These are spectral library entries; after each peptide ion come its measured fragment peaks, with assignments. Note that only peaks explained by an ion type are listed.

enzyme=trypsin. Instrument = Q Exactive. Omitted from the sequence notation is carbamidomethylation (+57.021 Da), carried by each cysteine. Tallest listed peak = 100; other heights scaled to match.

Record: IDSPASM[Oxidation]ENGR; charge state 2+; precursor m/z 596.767
158.091 13 y1-NH3
175.119 30 y1
229.117 57 b2
439.195 40 y8 2+
475.222 19 y4
645.290 100 y6-CH4SO
709.288 23 y6
716.326 80 y7-CH4SO
780.322 27 y7
813.386 54 y8-CH4SO
1015.444 37 y10-CH4SO
Conf.: firm

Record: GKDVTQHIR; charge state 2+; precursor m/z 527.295
84.081 50 K-NH3 immonium
110.072 51 H immonium
169.098 7 b2-NH3
175.119 16 y1
186.124 29 b2
283.140 10 b3-H2O
288.203 6 y2
301.151 21 b3
425.263 18 y3
553.321 6 y4
654.368 56 y5
753.437 41 y6
868.464 100 y7
1053.576 12 prec
Conf.: firm